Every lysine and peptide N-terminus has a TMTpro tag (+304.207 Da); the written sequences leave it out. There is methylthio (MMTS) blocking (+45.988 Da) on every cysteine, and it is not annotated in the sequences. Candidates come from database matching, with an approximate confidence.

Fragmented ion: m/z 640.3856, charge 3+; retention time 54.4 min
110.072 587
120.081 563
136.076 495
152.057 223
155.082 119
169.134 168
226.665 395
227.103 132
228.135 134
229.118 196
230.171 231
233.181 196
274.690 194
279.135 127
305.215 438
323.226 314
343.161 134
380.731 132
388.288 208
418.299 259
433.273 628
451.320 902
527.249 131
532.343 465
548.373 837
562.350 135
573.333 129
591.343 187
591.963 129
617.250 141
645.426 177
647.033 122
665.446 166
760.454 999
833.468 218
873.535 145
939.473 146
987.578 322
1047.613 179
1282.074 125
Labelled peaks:
| m/z | ion |
|---|---|
| 227.103 | internal EP |
| 228.135 | internal IN |
| 229.118 | internal LD |
| 274.690 | y2++ |
| 305.215 | intact tag |
| 343.161 | internal DIN |
| 433.273 | b1 |
| 451.320 | y1 |
| 532.343 | b2 |
| 548.373 | y2 |
| 645.426 | b3 |
| 760.454 | b4 |
| 873.535 | b5 |
| 987.578 | b6 |
Rank 1: QVLDINLAAEPK (0.99)
Mods: only the fixed ones; Chemical formula: C74[13C]14H149N17[15N]4O25; Calculated monoisotopic mass: 1918.1385 Da; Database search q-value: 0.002; Taxon: Homo sapiens; Precursor neutral mass: 1918.135 Da; Order not shown by the fragments: L7-E10

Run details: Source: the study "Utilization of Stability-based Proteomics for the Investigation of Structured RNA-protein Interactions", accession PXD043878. The sample was taken from Homo sapiens. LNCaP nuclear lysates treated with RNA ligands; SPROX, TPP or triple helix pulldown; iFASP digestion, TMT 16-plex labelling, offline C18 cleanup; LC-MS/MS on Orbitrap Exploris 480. Sample conditions: strain: LNCaP; material: nuclear lysate. Proteolysis was carried out with trypsin. How were the spectra acquired? On Orbitrap Exploris 480, using HCD.